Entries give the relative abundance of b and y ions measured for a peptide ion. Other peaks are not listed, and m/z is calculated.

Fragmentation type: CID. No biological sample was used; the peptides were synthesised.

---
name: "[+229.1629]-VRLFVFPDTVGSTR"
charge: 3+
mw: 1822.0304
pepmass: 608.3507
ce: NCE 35
mz_array: [175.119, 243.174, 276.167, 299.716, 329.239, 363.199, 373.250, 416.712, 420.220, 422.784, 485.340, 490.246, 496.318, 519.289, 539.780, 544.845, 598.424, 620.336, 652.882, 702.416, 730.927, 735.363, 745.492, 747.907, 774.443, 824.967, 832.416, 844.561, 979.484, 991.629, 1078.553, 1225.621]
intensity_array: [3, 10, 3, 2, 4, 4, 13, 31, 28, 22, 6, 16, 68, 24, 5, 19, 13, 100, 31, 22, 32, 23, 6, 3, 16, 16, 98, 19, 11, 24, 3, 2]
label: ["y1", "b2(2+)", "y2", "b3(2+)", "b1", "y3", "b4(2+)", "y8(2+)", "y4", "b5(2+)", "b2", "y9(2+)", "b6(2+)", "y5", "y10(2+)", "b7(2+)", "b3", "y6", "b9(2+)", "b10(2+)", "b11(2+)", "y7", "b4", "y13(2+)", "b12(2+)", "b13(2+)", "y8", "b5", "y9", "b6", "y10", "y11"]

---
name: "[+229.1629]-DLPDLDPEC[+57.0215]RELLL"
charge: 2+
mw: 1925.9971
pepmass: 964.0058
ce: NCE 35
mz_array: [345.197, 458.281, 670.361, 783.445, 785.374, 803.444, 841.917, 898.472, 1029.540, 1124.567, 1144.567, 1257.651, 1469.730, 1582.815]
intensity_array: [10, 9, 20, 4, 5, 12, 8, 100, 94, 5, 2, 11, 10, 5]
label: ["b1", "b2", "b4", "b5", "b11(2+)", "y6", "b12(2+)", "b6", "y8", "b8", "y9", "y10", "y12", "y13"]

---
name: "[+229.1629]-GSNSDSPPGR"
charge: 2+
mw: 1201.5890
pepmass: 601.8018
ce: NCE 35
mz_array: [175.119, 287.192, 329.193, 374.224, 426.246, 488.267, 513.278, 575.299, 690.326, 715.337, 777.358, 829.380, 916.412, 1028.485]
intensity_array: [1, 1, 1, 1, 8, 2, 92, 3, 100, 1, 13, 2, 1, 3]
label: ["y1", "b1", "y3", "b2", "y4", "b3", "y5", "b4", "b5", "y7", "b6", "y8", "y9", "b9"]

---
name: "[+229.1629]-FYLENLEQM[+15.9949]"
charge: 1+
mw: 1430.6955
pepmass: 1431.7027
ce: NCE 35
mz_array: [540.302, 653.386, 782.429, 896.472, 1009.556, 1055.471, 1138.598, 1266.657]
intensity_array: [11, 15, 36, 43, 63, 3, 100, 92]
label: ["b2", "b3", "b4", "b5", "b6", "y8", "b7", "b8"]

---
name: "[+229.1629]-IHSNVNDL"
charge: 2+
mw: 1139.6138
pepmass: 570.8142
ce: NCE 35
mz_array: [247.129, 341.198, 343.254, 361.172, 390.732, 447.753, 460.240, 480.313, 505.267, 661.315, 681.388, 780.457, 894.500]
intensity_array: [2, 13, 5, 5, 22, 36, 2, 13, 100, 4, 9, 27, 2]
label: ["y2", "b4(2+)", "b1", "y3", "b5(2+)", "b6(2+)", "y4", "b2", "b7(2+)", "y6", "b4", "b5", "b6"]

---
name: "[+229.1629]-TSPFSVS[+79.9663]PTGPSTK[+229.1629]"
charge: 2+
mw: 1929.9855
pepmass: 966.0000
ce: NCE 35
mz_array: [376.276, 418.250, 661.408, 718.430, 749.403, 757.379, 819.477, 848.472, 916.530, 1555.724]
intensity_array: [5, 1, 2, 3, 1, 1, 1, 3, 100, 1]
label: ["y1", "b2", "y4", "y5", "b5", "y12(2+)", "y6", "b6", "y7", "b13"]